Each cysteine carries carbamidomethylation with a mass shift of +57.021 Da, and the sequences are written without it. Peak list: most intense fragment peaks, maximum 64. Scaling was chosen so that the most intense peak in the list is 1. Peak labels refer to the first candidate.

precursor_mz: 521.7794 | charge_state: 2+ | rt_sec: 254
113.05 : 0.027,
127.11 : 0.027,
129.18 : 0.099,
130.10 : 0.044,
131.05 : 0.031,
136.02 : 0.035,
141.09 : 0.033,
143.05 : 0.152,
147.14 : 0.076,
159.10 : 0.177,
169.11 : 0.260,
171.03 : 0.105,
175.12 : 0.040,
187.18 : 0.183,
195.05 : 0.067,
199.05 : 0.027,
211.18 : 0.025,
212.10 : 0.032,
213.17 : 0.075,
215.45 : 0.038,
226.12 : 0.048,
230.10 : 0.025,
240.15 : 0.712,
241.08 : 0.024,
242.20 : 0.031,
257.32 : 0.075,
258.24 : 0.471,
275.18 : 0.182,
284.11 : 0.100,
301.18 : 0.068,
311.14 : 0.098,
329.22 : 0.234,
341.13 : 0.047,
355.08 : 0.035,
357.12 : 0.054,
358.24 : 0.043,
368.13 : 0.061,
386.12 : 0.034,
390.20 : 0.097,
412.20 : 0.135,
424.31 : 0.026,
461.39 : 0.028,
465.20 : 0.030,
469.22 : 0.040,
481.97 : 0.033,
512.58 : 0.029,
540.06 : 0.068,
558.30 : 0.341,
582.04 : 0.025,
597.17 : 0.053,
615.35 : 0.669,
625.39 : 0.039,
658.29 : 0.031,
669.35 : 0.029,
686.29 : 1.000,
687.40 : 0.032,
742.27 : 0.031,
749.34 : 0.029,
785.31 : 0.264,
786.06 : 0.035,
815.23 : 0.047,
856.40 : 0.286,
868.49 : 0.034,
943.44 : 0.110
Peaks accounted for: 147.14 (y1); 275.18 (y2); 390.20 (y3); 461.39 (y4); 558.30 (y5); 615.35 (y6); 686.29 (y7); 785.31 (y8); 856.40 (y9); 943.44 (y10); 187.18 (b2); 258.24 (b3); 357.12 (b4); 129.18 (y1-H2O); 669.35 (y7-NH3); 169.11 (b2-H2O); 240.15 (b3-H2O); 159.10 (a2); 230.10 (a3); 329.22 (a4); 625.39 (a8); 868.49 (a10); 687.40 (y7 iso1)
Interpretation: VSAVAGPADQK (almost certain)
Modified residues: none | Chemical formula: C44H75N13O16 | Mass error: -1.2 ppm | Matched intensity: 73% | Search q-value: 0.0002 | Residues the ladder does not order: none

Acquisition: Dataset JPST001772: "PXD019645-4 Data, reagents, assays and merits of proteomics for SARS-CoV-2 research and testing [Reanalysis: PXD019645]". Cell lysates digested, fractionated, analysed by LC-MS/MS on an Orbitrap Fusion Lumos. The sample was digested using trypsin. Instrument used: Orbitrap Fusion Lumos. Fragment m/z values are accurate only to about 0.5.